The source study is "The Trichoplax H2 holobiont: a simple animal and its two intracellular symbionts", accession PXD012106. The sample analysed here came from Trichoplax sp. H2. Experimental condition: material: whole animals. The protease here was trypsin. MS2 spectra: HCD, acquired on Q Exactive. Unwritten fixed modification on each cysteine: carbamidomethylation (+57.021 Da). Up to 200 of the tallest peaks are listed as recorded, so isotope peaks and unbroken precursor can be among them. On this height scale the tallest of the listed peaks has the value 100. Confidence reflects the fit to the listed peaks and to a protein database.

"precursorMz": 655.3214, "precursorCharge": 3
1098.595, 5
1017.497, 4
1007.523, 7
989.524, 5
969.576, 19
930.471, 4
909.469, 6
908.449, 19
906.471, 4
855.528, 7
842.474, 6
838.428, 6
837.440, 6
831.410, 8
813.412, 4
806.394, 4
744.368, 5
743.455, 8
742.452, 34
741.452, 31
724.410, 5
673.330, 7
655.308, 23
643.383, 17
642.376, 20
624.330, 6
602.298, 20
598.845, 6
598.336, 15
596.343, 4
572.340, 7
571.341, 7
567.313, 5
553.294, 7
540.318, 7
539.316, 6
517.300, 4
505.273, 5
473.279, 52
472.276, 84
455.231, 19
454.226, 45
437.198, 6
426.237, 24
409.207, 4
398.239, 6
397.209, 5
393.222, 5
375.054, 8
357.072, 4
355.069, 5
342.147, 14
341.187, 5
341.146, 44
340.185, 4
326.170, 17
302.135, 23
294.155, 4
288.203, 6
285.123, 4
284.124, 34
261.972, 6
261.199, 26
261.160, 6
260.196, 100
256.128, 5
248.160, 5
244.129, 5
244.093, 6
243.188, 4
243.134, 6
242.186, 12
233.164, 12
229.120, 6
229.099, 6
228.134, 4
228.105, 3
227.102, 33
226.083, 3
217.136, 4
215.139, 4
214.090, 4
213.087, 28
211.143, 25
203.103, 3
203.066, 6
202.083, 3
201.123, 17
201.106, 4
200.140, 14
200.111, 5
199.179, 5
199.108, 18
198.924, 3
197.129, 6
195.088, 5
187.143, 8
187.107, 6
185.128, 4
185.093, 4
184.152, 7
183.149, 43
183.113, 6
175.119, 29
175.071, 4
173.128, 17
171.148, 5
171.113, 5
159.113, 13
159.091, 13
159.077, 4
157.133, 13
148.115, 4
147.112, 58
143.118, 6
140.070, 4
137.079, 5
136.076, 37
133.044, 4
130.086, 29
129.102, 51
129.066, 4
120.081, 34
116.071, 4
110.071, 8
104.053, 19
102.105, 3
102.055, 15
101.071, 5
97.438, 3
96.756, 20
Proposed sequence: ETALLYDPMVSAAGNQQR
Estimated confidence: 90%
Modified residues: none; Molecular formula: C83H134N24O29S; Mass error: -2.3 ppm; Matched intensity: 15%; Bond coverage: 8 of 17; Protein: Aminopeptidase (TRIADDRAFT_35766, B3RU54); Precursor neutral mass: 1962.942 Da; Order taken from the database: E1-A3, L4-D7, P8-M9, G14-Q17
Peak assignments:
101.07,immonium Q
102.06,a1
104.05,immonium M
136.08,immonium Y
137.08,immonium Y+i
175.12,y1
203.10,a2
213.09,b2-H2O
214.09,b2-H2O+i
284.12,b3-H2O
302.14,b3
397.21,b4-H2O
602.30,y5
673.33,y6
744.37,y7
806.39,b7
831.41,y8
930.47,y9
Apparently also in the isolation window: LPENIVAVPDIK (2+), giving y1 147.11, b2 211.14, y2 260.20, b3 340.19, b4 454.23, y4 472.28, b5 567.31, y5 571.34, y6 642.38, y7 741.45